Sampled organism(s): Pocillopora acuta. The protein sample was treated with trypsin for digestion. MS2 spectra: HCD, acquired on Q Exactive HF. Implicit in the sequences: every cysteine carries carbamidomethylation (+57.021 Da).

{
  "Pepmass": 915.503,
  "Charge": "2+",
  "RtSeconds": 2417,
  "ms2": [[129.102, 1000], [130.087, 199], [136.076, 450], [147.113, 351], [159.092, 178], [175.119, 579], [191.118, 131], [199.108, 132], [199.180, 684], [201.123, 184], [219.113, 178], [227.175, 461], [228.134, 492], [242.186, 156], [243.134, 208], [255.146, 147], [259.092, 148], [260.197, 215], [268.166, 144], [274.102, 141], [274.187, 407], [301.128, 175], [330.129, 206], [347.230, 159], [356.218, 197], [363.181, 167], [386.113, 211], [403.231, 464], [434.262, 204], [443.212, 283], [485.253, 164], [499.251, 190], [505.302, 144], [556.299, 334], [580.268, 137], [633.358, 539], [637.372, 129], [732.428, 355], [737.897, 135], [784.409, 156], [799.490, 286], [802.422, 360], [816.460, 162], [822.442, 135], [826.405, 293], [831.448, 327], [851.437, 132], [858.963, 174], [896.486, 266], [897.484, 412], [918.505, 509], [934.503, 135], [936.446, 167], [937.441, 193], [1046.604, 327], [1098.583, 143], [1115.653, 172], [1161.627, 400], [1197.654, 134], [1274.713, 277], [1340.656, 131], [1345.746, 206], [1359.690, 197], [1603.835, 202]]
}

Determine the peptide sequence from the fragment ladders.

Since the precursor at m/z 915.503 has charge 2+, its neutral mass is 1828.991 Da.

y ions, from the C-terminus, starting at water plus a proton (19.018):
y1 147.113: +128.095 = K
y2 260.197: +113.084 = L/I
y3 347.230: +87.033 = S
y4 434.262: +87.032 = S
y5 505.302: +71.040 = A
y ion 633.358: +128.056 = a gap that fits Q, or A + G (order open)
y ion 732.428: +99.070 = V
y ion 918.505: +186.077 = W
y ion 1046.604: +128.099 = K
y ion 1161.627: +115.023 = D
y ion 1274.713: +113.086 = L/I
y ion 1345.746: +71.033 = A
y ion 1603.835: +258.089 = tentatively E + E
From the last y ion to the whole peptide (MH+): 226.16 = tentatively L/I + L/I

Stepping through the b ions from the N-terminus, beginning from a proton (1.007):
b2 227.175: +226.168 = tentatively L/I + L/I
b3 356.218: +129.043 = E
b5 556.299: +200.081 = a gap that fits A + E (order open)
b7 784.409: +228.110 = a gap that fits D + L/I, or E + V, or M + P (order open)
b9 1098.583: +314.174 = a gap that fits K + W (order open)
b10 1197.654: +99.071 = V

Given the precursor mass, the b ion at 356.218 and the y ion at 1345.746 break bonds that are 129.04 apart: E

Reading, N- to C-terminus: (226.168 Da)EEALDKWV(128.056 Da)ASSLK (unresolved stretches are given as masses). Read L as L or I.

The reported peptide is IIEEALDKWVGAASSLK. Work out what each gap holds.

226.168 Da is II, whose residues add up to 226.168.
128.056 Da is GA, whose residues add up to 128.059.
Peptide mass: 1828.993 Da (calculated).

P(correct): 99%
Fragment annotation: 129.102 = y1-H2O; 130.087 = y1-NH3; 147.113 = y1; 159.092 = W immonium; 199.180 = a2; 201.123 = SL internal; 227.175 = b2; 228.134 = VGA internal; 242.186 = y2-H2O; 243.134 = IE internal; 259.092 = EE internal; 260.197 = y2; 330.129 = EEA internal; 347.230 = y3; 356.218 = b3; 434.262 = y4; 443.212 = IEEA internal; 505.302 = y5; 556.299 = b5; 633.358 = y7; 732.428 = y8; 737.897 = y14++; 784.409 = b7; 802.422 = y15++; 858.963 = y16++; 918.505 = y9; 1046.604 = y10; 1098.583 = b9; 1161.627 = y11; 1197.654 = b10; 1274.713 = y12; 1345.746 = y13; 1603.835 = y15